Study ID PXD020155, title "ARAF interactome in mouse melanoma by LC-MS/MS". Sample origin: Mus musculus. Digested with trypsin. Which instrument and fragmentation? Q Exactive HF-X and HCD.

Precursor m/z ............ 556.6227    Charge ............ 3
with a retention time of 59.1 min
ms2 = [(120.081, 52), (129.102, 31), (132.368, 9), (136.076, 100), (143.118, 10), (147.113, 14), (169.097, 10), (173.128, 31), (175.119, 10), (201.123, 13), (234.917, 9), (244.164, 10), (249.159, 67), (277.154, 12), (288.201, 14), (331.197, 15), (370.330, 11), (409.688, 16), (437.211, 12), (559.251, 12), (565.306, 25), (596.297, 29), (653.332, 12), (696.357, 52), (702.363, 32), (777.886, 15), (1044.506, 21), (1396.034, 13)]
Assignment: LYSLFNDIHKFRD, 99%
Calculated mass: 1666.8467 Da
Bond coverage: 7 of 12
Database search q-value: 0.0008
Protein match: CCN family member 1 (Ccn1, P18406)
Species: Mus musculus
Neutral mass: 1666.846 Da
Order not shown by the fragments: S3-L4, N6-I8, F11-D13
Annotated peaks: 437.211 [y3]; 565.306 [y4]; 702.363 [y5]; 1044.506 [y8]; 596.297 [y9(2+)]; 696.357 [y11(2+)]; 777.886 [y12(2+)]; 277.154 [b2]; 249.159 [a2]; 173.128 [internal SL-28]; 201.123 [internal SL]; 120.081 [F immonium]; 136.076 [Y immonium]